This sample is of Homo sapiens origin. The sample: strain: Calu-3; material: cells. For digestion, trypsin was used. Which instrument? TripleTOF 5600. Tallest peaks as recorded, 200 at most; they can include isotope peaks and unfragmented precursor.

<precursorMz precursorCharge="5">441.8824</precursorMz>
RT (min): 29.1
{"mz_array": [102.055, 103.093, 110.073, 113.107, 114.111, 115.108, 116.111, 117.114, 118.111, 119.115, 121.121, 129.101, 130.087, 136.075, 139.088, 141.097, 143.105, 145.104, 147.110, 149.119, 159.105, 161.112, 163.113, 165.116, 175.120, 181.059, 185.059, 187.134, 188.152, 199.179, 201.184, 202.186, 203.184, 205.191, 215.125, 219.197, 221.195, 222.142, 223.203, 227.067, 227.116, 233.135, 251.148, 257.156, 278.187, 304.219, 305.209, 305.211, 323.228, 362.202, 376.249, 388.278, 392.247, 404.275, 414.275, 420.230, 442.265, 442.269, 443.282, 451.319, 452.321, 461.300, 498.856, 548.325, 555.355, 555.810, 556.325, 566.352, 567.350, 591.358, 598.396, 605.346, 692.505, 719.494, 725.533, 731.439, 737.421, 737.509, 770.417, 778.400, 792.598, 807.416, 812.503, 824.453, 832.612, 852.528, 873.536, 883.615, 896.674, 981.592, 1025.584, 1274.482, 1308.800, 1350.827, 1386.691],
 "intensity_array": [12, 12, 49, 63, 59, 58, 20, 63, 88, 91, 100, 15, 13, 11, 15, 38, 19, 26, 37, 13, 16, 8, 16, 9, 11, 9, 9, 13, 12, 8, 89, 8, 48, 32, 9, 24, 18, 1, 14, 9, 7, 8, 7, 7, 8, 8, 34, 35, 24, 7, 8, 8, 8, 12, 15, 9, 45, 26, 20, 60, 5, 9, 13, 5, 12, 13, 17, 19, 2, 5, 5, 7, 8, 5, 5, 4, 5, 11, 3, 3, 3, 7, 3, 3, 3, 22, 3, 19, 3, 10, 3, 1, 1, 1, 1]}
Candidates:
1) (+304.21)-K(+304.21)DEEVLK(+304.21)K(+304.21), probability 90%
Precursor error: -2.7 ppm
Matched intensity: 43%
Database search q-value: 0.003
Measured neutral mass: 2204.376 Da
Assigned peaks: 102.055 [imm E], 113.107 [reporter ion], 114.111 [reporter ion], 115.108 [reporter ion], 116.111 [reporter ion], 117.114 [reporter ion], 118.111 [reporter ion], 119.115 [reporter ion], 121.121 [reporter ion], 305.211 [whole tag], 451.319 [y1], 452.321 [y1 M+1], 498.856 [y3^2], 555.810 [b4^2], 605.346 [b5^2], 737.509 [b1], 852.528 [b2], 883.615 [y2], 981.592 [b3]